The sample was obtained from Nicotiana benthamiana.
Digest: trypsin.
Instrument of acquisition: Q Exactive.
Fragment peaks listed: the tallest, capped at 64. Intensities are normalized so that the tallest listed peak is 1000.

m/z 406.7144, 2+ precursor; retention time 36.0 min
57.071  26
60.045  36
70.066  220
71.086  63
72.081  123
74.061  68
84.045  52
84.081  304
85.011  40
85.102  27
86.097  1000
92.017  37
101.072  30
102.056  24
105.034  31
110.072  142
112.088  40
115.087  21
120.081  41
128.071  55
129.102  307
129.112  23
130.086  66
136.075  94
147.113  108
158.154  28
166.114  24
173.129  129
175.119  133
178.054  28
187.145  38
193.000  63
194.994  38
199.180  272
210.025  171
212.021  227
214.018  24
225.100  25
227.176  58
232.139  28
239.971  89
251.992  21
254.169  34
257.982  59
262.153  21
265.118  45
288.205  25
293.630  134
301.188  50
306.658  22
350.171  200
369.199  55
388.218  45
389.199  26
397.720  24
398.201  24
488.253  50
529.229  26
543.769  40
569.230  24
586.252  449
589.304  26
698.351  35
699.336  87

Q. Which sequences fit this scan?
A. LLGC(cam)HGR
Confidence in the match: very strong

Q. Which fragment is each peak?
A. 86.097 Imm-L/I; 586.252 y5; 199.180 a2; 350.171 y6++; 110.072 Imm-H; 293.630 y5++; 175.119 y1; 699.336 y6; 227.176 b2; 369.199 y3; 265.118 y4++; 112.088 Imm-R-NH3; 232.139 y2; 529.229 y4; 398.201 prec-NH3++; 569.230 y5-NH3; 129.112 Imm-R

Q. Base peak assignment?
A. The peak at m/z 86.097 is assigned to Imm-L/I, which represents the immonium ion of leucine or isoleucine.

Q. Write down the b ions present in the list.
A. b2.

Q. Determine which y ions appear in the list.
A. y1, y2, y3, y4, y5 and y6.

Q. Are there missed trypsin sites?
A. Missed cleavages: none.